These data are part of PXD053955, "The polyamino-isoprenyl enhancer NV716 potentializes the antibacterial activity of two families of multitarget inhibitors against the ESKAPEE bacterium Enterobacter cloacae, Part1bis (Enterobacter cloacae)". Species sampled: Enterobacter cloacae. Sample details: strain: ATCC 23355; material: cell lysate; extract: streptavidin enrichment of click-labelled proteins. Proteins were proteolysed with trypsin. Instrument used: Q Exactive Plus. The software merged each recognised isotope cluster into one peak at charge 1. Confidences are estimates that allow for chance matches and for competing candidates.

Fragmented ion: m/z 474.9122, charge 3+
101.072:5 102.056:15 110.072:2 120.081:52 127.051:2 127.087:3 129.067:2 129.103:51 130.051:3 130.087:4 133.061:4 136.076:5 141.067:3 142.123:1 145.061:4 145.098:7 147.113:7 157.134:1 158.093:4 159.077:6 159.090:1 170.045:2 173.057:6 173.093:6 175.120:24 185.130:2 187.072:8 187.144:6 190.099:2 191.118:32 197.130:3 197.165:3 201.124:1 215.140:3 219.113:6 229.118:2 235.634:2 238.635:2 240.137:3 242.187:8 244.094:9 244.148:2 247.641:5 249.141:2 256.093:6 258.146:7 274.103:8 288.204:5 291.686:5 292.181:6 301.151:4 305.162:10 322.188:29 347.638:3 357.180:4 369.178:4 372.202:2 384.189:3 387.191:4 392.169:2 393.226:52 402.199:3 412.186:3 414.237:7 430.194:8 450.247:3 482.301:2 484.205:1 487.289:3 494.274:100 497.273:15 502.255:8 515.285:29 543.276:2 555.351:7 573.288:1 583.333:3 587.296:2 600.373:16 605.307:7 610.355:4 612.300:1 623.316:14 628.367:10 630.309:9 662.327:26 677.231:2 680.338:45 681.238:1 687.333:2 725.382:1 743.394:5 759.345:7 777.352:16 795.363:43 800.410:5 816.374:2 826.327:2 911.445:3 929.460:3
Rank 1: LKGDTLDGETAFR
Confidence: 98%
Close rivals: nothing close
Mods: none
Backbone bonds with an ion: 10 of 12
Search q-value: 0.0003
Measured neutral mass: 1421.715 Da
Residues whose order the peaks leave open: L1-K2, G3-D4
Ion assignments: y1 (175.12) | y2 (322.19) | y3 (393.23) | y4 (494.27) | y4++ (247.64) | y5 (623.32) | y6 (680.34) | y7 (795.36) | b2 (242.19) | b4 (414.24) | b5 (515.29) | b5++ (258.15) | b6 (628.37) | b7 (743.39) | b7++ (372.20) | b8 (800.41) | b9 (929.46) | y1-NH3 (158.09) | y2-NH3 (305.16) | y4-H2O++ (238.64) | y5-H2O (605.31) | y6-H2O (662.33) | y7-H2O (777.35) | b5-H2O (497.27) | b5-H2O++ (249.14) | b6-H2O (610.36) | b7-H2O (725.38) | b9-H2O (911.45) | a5 (487.29) | a6 (600.37) | internal GD-CO (145.06) | internal TA-CO (145.10) | internal GE-CO (159.08) | internal GD (173.06) | internal TA (173.09) | internal GE (187.07) | internal TL-CO (187.14) | internal AF-CO (191.12) | internal TL-H2O (197.13) | internal LD-CO (201.12) | internal TL (215.14) | internal AF (219.11) | internal LD (229.12) | internal GDT-H2O (256.09) | internal GDT (274.10) | internal KGD (301.15) | internal GDTL (387.19) | internal KGDT (402.20) | imm E (102.06) | imm F (120.08)